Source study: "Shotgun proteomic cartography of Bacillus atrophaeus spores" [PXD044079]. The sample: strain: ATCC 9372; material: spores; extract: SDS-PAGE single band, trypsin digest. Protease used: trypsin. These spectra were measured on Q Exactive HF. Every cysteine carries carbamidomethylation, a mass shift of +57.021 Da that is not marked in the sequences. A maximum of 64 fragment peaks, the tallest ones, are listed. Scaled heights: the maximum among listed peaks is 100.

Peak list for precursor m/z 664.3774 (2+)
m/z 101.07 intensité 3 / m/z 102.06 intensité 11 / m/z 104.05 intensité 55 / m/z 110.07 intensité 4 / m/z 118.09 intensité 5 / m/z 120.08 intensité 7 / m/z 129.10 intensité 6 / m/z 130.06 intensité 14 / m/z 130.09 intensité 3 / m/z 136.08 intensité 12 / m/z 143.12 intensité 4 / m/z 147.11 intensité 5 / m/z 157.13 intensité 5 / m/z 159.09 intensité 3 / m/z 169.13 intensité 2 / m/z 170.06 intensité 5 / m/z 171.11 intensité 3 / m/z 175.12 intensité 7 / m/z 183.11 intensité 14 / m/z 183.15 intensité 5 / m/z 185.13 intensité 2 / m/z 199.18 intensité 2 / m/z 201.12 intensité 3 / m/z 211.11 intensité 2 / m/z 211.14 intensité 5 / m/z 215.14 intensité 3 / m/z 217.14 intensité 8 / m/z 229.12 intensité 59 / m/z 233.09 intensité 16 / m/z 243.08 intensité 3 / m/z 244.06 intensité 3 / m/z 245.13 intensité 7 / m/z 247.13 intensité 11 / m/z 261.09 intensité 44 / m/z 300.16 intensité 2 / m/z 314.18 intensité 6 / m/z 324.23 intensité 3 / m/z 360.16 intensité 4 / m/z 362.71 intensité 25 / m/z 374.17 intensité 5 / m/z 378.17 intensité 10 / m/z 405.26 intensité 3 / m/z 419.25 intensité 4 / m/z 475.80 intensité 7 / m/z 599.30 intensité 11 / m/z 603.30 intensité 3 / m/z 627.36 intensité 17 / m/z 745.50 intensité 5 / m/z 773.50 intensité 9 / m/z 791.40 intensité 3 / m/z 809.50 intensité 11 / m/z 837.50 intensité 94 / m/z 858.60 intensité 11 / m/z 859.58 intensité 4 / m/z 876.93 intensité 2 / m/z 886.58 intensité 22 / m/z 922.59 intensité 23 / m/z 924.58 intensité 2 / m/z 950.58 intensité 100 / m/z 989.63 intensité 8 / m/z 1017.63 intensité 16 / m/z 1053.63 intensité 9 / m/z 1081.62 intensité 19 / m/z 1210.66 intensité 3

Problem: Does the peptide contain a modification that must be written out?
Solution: Yes. What should be reported: oxidation on M3.

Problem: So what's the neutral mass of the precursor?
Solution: 1326.740 Da. Working: subtract the proton mass 1.00728 from the m/z, then multiply by 2.

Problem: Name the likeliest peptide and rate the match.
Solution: RPM[+15.9949]ILPIIMEV - very strong, 99%

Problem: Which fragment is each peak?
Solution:
118.09 → y1
247.13 → y2
378.17 → y3
627.36 → b5
314.18 → b5++
362.71 → b6++
837.50 → b7
419.25 → b7++
950.58 → b8
475.80 → b8++
1081.62 → b9
1210.66 → b10
229.12 → y2-H2O
360.16 → y3-H2O
773.50 → b7-CH4SO
886.58 → b8-CH4SO
1017.63 → b9-CH4SO
809.50 → a7
922.59 → a8
1053.63 → a9
183.15 → int. LP-CO
211.14 → int. LP
217.14 → int. IM-CO
233.09 → int. ME-CO
243.08 → int. ME-H2O
245.13 → int. IM
261.09 → int. ME
324.23 → int. ILP
374.17 → int. IME
102.06 → immonium E
104.05 → immonium M

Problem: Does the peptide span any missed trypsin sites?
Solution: None.

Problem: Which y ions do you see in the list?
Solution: y1, y2 and y3.

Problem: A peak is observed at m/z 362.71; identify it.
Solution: Identity of m/z 362.71: b6++ - the first 6 residues (RPMILP), charge 2+.

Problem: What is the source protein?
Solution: Ribonuclease J (rnj, A0ABM5LVU7), residues 545 to 555.